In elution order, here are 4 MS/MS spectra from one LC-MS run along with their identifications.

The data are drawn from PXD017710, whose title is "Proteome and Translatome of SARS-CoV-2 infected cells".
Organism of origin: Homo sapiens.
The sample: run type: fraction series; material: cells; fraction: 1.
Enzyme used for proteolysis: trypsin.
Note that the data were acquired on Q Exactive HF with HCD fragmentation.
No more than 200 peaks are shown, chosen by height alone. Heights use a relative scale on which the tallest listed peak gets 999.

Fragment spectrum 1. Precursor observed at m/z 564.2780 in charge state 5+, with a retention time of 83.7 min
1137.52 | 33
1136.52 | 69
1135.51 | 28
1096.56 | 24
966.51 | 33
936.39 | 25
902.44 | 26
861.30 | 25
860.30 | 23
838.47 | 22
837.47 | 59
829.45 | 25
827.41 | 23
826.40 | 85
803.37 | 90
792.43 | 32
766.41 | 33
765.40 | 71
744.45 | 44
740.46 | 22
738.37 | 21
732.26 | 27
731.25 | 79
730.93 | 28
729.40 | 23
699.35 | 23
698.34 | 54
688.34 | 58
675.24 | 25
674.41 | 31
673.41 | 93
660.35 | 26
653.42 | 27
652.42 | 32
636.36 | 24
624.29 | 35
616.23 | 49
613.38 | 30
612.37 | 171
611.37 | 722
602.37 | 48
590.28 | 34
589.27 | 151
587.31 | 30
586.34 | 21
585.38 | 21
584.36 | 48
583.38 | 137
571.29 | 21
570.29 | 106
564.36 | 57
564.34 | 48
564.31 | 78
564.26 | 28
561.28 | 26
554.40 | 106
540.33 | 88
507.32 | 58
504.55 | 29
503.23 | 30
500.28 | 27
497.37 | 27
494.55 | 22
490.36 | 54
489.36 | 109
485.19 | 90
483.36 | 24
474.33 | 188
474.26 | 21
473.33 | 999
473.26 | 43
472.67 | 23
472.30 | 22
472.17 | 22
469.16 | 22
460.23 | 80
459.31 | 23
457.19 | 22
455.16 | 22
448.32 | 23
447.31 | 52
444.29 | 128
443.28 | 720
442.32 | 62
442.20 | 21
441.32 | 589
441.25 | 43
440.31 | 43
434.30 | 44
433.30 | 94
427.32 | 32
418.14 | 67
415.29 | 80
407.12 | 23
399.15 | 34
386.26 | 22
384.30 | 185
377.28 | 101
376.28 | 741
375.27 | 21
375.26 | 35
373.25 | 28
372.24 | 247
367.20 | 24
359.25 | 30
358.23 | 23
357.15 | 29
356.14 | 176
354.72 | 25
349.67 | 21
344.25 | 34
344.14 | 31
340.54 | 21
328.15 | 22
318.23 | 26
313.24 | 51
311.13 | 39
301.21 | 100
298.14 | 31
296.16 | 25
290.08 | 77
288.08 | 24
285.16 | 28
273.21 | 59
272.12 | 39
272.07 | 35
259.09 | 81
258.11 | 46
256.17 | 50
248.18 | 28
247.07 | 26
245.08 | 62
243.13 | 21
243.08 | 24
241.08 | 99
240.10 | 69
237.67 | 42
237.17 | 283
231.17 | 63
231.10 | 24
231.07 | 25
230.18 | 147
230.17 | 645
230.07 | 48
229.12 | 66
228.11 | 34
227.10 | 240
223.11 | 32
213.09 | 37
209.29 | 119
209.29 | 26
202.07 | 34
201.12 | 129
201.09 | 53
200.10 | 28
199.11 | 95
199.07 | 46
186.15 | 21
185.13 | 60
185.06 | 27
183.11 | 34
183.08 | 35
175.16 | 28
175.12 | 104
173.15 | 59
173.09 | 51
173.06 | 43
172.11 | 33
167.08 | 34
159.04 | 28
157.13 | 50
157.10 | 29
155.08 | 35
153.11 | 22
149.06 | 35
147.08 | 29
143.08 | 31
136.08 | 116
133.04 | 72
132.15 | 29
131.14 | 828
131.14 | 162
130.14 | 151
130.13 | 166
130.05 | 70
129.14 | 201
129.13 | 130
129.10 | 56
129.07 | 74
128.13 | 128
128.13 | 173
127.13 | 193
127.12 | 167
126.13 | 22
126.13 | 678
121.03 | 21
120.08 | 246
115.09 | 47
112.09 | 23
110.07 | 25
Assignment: [TMT6plex]-AAAPAPEEEMDEC[Carbamidomethyl]EQALAAEPK[TMT6plex] picked at isotope +2 [almost certain, 99%]
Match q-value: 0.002; Protein: Elongation factor 1-gamma (EEF1G, P26641); Position in protein: 254-275; Precursor neutral mass: 2816.354 Da (M+2 peak)
Interpreted peaks: 115.09: internal AA-CO; 126.13: reporter ion; 126.13: reporter ion; 127.12: reporter ion; 127.13: reporter ion; 128.13: reporter ion; 128.13: reporter ion; 129.13: reporter ion; 129.14: reporter ion; 130.13: reporter ion; 130.14: reporter ion; 131.14: reporter ion; 131.14: reporter ion; 132.15: reporter ion isotope; 133.04: immonium C(cam); 143.08: internal AA; 157.13: internal AL-CO; 172.11: internal QA-CO; 173.09: internal AE-CO; 183.08: internal AE-H2O; 185.13: internal AL; 199.11: internal PE-CO; 200.10: internal QA; 201.09: internal AE; 227.10: internal PE; 228.11: internal PE isotope; 230.17: intact tag; 231.10: internal EE-CO; 237.17: y2++; 237.67: y2++ isotope; 240.10: internal EQ-H2O; 241.08: internal EE-H2O; 245.08: internal DE; 247.07: internal MD; 256.17: internal ALA; 258.11: internal EQ; 259.09: internal EE; 272.07: internal EC[Carbamidomethyl]-H2O; 272.12: internal AAE; 273.21: a1+; 290.08: internal EC[Carbamidomethyl]; 298.14: internal APE; 301.21: b1+; 344.25: a2+; 356.14: internal PEE; 357.15: internal PEE isotope; 359.25: y1-NH3+; 372.24: b2+; 373.25: b2+ isotope; 376.28: y1+; 377.28: y1+ isotope; 415.29: a3+; 418.14: internal C[Carbamidomethyl]EQ; 443.28: b3+; 444.29: b3+ isotope; 473.33: y2+; 474.33: y2+ isotope; 485.19: internal PEEE; 540.33: b4+; 583.38: a5+; 584.36: y3-H2O+; 602.37: y3+; 611.37: b5+; 612.37: b5+ isotope; 613.38: b5+ 2nd isotope; 616.23: internal PEEEM; 673.41: y4+; 674.41: y4+ isotope; 731.25: internal PEEEMD; 732.26: internal PEEEMD isotope; 744.45: y5+; 837.47: b7+; 838.47: b7+ isotope; 966.51: b8+

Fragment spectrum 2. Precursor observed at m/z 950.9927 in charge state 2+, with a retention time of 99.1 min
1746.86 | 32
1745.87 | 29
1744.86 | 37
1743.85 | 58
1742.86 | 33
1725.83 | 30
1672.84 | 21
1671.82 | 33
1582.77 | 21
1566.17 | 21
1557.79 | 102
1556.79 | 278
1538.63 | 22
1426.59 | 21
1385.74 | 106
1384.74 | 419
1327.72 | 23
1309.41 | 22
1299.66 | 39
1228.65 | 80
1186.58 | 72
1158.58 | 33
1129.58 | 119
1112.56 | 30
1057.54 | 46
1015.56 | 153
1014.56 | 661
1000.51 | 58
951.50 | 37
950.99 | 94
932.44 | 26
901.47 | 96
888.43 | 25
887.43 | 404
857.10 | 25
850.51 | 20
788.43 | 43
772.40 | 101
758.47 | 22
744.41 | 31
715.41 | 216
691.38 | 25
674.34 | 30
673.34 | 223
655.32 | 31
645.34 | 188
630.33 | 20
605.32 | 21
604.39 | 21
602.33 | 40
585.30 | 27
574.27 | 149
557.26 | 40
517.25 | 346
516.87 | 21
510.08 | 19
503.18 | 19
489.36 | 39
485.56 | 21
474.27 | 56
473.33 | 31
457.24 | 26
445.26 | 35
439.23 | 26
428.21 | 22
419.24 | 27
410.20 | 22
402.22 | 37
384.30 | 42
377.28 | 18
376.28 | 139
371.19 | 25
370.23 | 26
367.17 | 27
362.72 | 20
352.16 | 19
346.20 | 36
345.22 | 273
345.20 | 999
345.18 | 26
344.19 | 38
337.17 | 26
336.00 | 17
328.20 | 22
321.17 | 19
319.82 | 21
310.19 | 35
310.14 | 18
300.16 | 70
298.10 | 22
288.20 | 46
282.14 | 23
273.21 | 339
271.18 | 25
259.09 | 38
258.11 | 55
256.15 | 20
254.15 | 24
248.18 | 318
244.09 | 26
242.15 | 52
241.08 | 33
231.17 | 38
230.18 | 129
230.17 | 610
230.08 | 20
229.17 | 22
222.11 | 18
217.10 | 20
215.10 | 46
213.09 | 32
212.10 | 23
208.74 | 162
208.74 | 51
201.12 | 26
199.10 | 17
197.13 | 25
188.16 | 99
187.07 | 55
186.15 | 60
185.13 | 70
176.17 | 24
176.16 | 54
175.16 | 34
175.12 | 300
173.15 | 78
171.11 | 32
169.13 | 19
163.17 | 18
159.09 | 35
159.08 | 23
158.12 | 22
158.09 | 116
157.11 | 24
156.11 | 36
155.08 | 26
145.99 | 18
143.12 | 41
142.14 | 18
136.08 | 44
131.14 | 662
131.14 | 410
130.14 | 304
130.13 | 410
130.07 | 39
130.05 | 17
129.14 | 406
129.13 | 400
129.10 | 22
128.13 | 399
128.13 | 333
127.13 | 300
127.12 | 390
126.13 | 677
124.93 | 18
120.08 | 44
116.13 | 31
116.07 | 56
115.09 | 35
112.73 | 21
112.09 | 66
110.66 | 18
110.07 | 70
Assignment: [TMT6plex]-N[Deamidated]GDGVVDIGELQEGLR [almost certain, 99%]
Error: -1.7 ppm; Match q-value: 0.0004; Protein: Mitochondrial adenyl nucleotide antiporter SLC25A24 (SLC25A24, Q6NUK1); Position in protein: 34-49; Precursor neutral mass: 1899.971 Da
Interpreted peaks: 112.09: immonium R-NH3; 126.13: reporter ion; 127.12: reporter ion; 127.13: reporter ion; 128.13: reporter ion; 128.13: reporter ion; 129.13: reporter ion; 129.14: reporter ion; 130.13: reporter ion; 130.14: reporter ion; 131.14: reporter ion; 131.14: reporter ion; 143.12: internal IG-CO; 157.11: y1-H2O+; 158.09: y1-NH3+; 159.08: internal GE-CO; 171.11: internal IG; 175.12: y1+; 187.07: internal GE; 215.10: internal VD; 230.08: internal GDG; 230.17: intact tag; 231.17: intact tag isotope; 242.15: internal LQ; 258.11: internal QE; 271.18: y2-NH3+; 282.14: internal IGE-H2O; 288.20: y2+; 300.16: internal IGE; 328.20: y3-NH3+; 345.20: b1+; 345.22: y3+; 346.20: b1+ isotope; 371.19: internal ELQ; 402.22: b2+; 428.21: internal GELQ; 457.24: y4-NH3+; 474.27: y4+; 517.25: b3+; 574.27: b4+; 585.30: y5-NH3+; 602.33: y5+; 645.34: a5+; 655.32: b5-H2O+; 673.34: b5+; 674.34: b5+ isotope; 715.41: y6+; 744.41: a6+; 772.40: b6+; 887.43: b7+; 888.43: b7+ isotope; 901.47: y8+; 950.99: precursor++; 951.50: precursor++ isotope; 1000.51: b8+; 1014.56: y9+; 1015.56: y9+ isotope; 1057.54: b9+; 1112.56: y10-NH3+; 1129.58: y10+; 1158.58: a10+; 1186.58: b10+; 1228.65: y11+; 1299.66: b11+; 1327.72: y12+; 1384.74: y13+; 1385.74: y13+ isotope

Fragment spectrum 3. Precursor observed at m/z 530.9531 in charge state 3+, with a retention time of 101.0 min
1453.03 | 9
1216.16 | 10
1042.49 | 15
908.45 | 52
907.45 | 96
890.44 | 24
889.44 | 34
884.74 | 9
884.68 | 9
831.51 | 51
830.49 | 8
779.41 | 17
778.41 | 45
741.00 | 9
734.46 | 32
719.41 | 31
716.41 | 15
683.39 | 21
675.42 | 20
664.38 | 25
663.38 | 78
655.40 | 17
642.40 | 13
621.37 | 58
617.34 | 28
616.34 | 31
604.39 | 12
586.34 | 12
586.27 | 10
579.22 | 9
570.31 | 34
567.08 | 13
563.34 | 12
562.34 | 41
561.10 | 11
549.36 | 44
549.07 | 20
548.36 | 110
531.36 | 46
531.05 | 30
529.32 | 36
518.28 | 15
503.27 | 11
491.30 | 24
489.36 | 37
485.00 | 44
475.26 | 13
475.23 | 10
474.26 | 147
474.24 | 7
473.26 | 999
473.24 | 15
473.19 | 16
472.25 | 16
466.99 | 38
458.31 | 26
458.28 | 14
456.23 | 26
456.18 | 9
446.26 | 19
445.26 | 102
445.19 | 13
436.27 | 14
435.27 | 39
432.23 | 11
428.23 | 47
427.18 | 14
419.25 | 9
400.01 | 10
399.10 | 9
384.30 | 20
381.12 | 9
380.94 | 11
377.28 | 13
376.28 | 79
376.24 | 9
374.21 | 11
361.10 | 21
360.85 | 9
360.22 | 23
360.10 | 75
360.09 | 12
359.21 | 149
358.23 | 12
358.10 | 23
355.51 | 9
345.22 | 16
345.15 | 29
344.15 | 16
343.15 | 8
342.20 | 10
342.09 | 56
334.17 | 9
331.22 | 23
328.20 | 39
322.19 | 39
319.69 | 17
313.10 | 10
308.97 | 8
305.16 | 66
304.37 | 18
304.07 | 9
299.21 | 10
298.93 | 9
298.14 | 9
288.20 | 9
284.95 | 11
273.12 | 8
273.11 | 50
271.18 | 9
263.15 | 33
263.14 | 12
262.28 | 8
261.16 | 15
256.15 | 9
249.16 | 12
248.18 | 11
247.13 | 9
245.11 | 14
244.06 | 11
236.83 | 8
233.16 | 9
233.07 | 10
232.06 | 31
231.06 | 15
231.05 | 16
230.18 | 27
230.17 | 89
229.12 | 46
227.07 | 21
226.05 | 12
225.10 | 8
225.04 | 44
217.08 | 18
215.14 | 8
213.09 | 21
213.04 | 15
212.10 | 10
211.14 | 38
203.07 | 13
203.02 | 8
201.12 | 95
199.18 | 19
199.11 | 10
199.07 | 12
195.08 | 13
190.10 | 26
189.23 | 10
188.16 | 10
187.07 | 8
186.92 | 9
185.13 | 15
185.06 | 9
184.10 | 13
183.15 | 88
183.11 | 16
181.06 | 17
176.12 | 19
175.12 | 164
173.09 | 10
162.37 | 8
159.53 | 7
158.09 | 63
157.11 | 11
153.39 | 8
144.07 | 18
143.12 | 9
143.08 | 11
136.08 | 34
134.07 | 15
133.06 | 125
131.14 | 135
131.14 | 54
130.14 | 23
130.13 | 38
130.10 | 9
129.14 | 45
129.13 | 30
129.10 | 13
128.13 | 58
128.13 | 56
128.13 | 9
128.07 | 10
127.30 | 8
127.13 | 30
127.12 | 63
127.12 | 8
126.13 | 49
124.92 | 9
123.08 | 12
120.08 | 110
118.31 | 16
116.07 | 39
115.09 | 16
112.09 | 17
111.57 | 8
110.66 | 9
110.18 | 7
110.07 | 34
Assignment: [TMT6plex]-ENPIEDDLIFR picked at isotope +1 [almost certain, 99%]
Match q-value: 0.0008; Protein: Tripartite motif-containing protein 2 (TRIM2, Q9C040); Position in protein: 465-475; Precursor neutral mass: 1589.837 Da (M+1 peak)
Interpreted peaks: 112.09: immonium R-NH3; 120.08: immonium F; 126.13: reporter ion; 127.12: reporter ion; 127.12: reporter ion; 127.13: reporter ion; 128.13: reporter ion; 128.13: reporter ion; 128.13: reporter ion; 129.13: reporter ion; 129.14: reporter ion; 130.13: reporter ion; 130.14: reporter ion; 131.14: reporter ion; 131.14: reporter ion; 157.11: y1-H2O+; 158.09: y1-NH3+; 175.12: y1+; 176.12: y1+ isotope; 183.15: internal PI-CO; 201.12: internal DL-CO; 203.07: internal DD-CO; 211.14: internal PI; 212.10: internal NP; 229.12: internal DL; 230.17: intact tag; 231.06: internal DD; 233.16: internal IF-CO; 261.16: internal IF; 305.16: y2-NH3+; 322.19: y2+; 331.22: a1+; 342.09: internal EDD-H2O; 342.20: internal DLI; 344.15: internal DDL; 359.21: b1+; 360.10: internal EDD; 360.22: b1+ isotope; 435.27: y3+; 436.27: y3+ isotope; 445.26: a2+; 446.26: a2+ isotope; 456.23: b2-NH3+; 473.19: internal IEDD; 473.26: b2+; 474.26: b2+ isotope; 475.26: b2+ 2nd isotope; 548.36: y4+; 549.36: y4+ isotope; 570.31: b3+; 655.40: a4+; 663.38: y5+; 664.38: y5+ isotope; 683.39: b4+; 778.41: y6+; 779.41: y6+ isotope; 889.44: y7-H2O+; 890.44: y7-H2O+ isotope; 907.45: y7+; 908.45: y7+ isotope; 1042.49: b7+

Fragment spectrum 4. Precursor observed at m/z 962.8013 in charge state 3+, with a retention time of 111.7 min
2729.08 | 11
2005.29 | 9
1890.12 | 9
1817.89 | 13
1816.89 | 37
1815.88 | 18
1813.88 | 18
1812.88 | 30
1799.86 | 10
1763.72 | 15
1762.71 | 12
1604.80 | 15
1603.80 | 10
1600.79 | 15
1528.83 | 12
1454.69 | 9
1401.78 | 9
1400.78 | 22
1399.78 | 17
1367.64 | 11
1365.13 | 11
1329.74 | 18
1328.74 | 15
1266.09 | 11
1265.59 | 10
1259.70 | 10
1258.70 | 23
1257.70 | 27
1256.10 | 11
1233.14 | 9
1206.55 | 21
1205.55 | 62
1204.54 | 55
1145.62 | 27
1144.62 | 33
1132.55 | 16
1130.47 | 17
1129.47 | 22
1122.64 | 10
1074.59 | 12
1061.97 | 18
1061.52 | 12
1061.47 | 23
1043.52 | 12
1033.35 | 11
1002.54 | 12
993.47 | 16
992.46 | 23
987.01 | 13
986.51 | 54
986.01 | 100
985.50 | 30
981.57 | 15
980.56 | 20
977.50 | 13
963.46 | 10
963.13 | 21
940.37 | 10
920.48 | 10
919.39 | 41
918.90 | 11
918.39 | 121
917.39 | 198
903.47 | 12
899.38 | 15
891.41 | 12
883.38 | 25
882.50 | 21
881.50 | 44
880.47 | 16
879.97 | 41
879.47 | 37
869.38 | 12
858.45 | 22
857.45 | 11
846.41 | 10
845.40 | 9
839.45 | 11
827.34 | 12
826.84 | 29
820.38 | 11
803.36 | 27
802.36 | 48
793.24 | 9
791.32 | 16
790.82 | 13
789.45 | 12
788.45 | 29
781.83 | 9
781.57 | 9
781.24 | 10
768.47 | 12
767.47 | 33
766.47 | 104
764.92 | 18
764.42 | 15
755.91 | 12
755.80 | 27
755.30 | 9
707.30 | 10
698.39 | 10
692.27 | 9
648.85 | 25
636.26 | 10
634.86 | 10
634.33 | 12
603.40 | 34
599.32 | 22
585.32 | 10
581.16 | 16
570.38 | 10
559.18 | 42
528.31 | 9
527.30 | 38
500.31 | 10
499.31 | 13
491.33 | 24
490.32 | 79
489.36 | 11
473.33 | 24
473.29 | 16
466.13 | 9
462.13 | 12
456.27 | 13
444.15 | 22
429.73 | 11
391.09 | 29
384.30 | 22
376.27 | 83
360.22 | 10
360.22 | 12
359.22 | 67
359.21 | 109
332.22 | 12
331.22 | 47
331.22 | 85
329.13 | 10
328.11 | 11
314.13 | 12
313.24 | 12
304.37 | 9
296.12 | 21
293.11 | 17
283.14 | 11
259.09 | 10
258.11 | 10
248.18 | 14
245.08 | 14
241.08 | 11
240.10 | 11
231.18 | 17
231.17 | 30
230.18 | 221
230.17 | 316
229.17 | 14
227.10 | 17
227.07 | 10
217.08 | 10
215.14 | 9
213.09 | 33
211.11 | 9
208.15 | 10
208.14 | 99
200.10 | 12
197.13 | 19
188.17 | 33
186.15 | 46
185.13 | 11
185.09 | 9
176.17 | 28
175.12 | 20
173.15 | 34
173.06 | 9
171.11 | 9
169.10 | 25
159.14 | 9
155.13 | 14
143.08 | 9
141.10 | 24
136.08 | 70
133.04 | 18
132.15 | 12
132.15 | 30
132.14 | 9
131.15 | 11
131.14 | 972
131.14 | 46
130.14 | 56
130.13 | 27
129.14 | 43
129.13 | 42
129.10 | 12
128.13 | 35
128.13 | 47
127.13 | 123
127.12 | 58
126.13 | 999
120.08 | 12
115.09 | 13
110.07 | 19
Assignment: [TMT6plex]-EPAC[Carbamidomethyl]DDPDTEQAALAAVDYINK[TMT6plex] with a sodium ion in place of a proton (+21.982 Da) (unlocalised) [highly likely, 90%]
Protein: Alpha-2-HS-glycoprotein (AHSG, P12763); Position in protein: 29-50; Precursor neutral mass: 2885.382 Da
Interpreted peaks: 126.13: reporter ion; 127.12: reporter ion; 127.13: reporter ion; 128.13: reporter ion; 128.13: reporter ion; 129.13: reporter ion; 129.14: reporter ion; 130.13: reporter ion; 130.14: reporter ion; 131.14: reporter ion; 131.14: reporter ion; 131.15: reporter ion; 132.14: reporter ion isotope; 132.15: reporter ion isotope; 133.04: immonium C(cam); 136.08: immonium Y; 230.17: intact tag; 231.17: intact tag isotope; 296.12: internal PDT-H2O; 314.13: internal PDT; 328.11: internal DDP; 329.13: internal PAC[Carbamidomethyl]; 331.22: a1+; 332.22: a1+ isotope; 359.21: b1+; 360.22: b1+ isotope; 376.27: y1+; 391.09: internal C[Carbamidomethyl]DD; 444.15: internal PAC[Carbamidomethyl]D; 456.27: b2+; 462.13: internal AC[Carbamidomethyl]DD; 473.29: y2-NH3+; 490.32: y2+; 491.33: y2+ isotope; 499.31: a3+; 527.30: b3+; 528.31: b3+ isotope; 559.18: internal PAC[Carbamidomethyl]DD; 603.40: y3+; 755.91: y12-NH3++; 764.42: y12++; 764.92: y12++ isotope; 766.47: y4+; 767.47: y4+ isotope; 768.47: y4+ 2nd isotope; 802.36: b5+; 803.36: b5+ isotope; 879.47: y14++; 879.97: y14++ isotope; 880.47: y14++ 2nd isotope; 899.38: b6-H2O+; 903.47: y5+; 917.39: b6+; 918.39: b6+ isotope; 919.39: b6+ 2nd isotope; 985.50: y16++; 1002.54: y6+; 1129.47: b8+; 1130.47: b8+ isotope; 1144.62: y8+; 1145.62: y8+ isotope; 1256.10: y21-NH3++; 1257.70: y9+; 1258.70: y9+ isotope; 1259.70: y9+ 2nd isotope; 1328.74: y10+; 1329.74: y10+ isotope; 1399.78: y11+; 1400.78: y11+ isotope; 1401.78: y11+ 2nd isotope